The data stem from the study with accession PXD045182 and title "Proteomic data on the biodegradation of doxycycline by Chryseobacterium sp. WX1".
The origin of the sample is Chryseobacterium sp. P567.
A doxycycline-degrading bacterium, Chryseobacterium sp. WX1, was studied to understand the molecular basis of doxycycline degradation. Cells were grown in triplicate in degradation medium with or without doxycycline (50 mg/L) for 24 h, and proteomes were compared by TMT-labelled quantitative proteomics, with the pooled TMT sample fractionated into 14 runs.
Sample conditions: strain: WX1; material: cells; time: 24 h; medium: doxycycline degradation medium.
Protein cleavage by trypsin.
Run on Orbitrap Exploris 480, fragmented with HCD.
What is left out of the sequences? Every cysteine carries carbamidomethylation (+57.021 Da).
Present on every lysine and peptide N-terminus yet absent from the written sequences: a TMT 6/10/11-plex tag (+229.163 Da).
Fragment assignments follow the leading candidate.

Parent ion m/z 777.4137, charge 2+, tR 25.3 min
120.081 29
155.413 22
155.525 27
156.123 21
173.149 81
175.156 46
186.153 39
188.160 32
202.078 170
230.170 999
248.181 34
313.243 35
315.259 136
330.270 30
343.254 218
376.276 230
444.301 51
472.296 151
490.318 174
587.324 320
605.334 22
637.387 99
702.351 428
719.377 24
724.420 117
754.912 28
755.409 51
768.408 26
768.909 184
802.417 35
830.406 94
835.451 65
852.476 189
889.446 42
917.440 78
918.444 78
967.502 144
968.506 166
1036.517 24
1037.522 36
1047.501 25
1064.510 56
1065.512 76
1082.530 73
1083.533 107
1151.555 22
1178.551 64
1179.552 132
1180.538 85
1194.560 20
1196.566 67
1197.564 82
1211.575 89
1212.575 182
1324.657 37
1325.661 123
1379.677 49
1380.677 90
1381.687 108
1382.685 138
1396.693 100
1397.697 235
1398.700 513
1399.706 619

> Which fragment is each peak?
376.276 y1
490.318 y2
637.387 y3
724.420 y4
852.476 y5
967.502 y6
1082.530 y7
1211.575 y8
343.254 b1
472.296 b2
587.324 b3
702.351 b4
830.406 b5
917.440 b6
1064.510 b7
1178.551 b8
835.451 y5-NH3
1065.512 y7-NH3
315.259 a1
444.301 a2
802.417 a5
889.446 a6
1036.517 a7
768.408 parent-H2O^2
120.081 imm F
230.170 whole tag
918.444 b6+i
968.506 y6+i

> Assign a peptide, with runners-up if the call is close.
  LEDDQSFNK (confident)

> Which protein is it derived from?
Uncharacterized protein (EU348_09870, A0A411DM77, Chryseobacterium indologenes), residues 67 to 75.